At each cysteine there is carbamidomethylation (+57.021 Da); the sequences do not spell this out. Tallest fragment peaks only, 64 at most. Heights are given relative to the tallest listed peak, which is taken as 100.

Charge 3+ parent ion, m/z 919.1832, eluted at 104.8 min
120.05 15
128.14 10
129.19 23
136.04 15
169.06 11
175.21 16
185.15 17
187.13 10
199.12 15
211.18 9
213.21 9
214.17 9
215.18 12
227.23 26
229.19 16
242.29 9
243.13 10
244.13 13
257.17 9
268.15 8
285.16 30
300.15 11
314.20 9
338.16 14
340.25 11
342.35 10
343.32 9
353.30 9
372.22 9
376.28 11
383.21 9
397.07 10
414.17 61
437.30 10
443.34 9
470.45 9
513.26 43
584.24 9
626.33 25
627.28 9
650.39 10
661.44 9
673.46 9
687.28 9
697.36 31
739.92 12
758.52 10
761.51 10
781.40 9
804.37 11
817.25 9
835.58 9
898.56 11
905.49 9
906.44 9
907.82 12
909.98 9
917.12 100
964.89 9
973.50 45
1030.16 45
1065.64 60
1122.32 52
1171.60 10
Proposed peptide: [+42.0106]-LEEVIALLPGAERPTILPLAGEQQR, probability 85%
PTMs: acetylation on the N-terminus; Calculated monoisotopic mass: 2754.5280 Da; Share of listed intensity explained: 53%; Cleavages seen: 11 of 24; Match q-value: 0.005; Precursor neutral mass: 2754.528 Da; Order not fixed by the main ion series: L1-E2, P9-A11, R13-L17, P18-Q24
Assigned peaks:
128.14	a1
175.21	y1
257.17	a2
285.16	b2
414.17	b3
513.26	b4
626.33	b5
627.28	b5 iso1
697.36	b6
739.92	y13++
804.37	y14++
898.56	y8
917.12	y17++
973.50	y18++
1030.16	y19++
1065.64	y20++
1122.32	y21++
1171.60	y22++

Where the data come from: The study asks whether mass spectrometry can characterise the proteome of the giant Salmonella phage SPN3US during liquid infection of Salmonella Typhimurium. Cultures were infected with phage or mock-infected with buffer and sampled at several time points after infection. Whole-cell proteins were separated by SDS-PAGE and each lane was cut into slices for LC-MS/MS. Conditions of this sample: organism: Salmonella enterica serovar Typhimurium; material: cells; medium: M9CA medium with glucose. The proteins were cleaved with trypsin. Source instrument: Orbitrap Fusion Lumos. Fragment masses are of low resolution, good to about 0.5 m/z.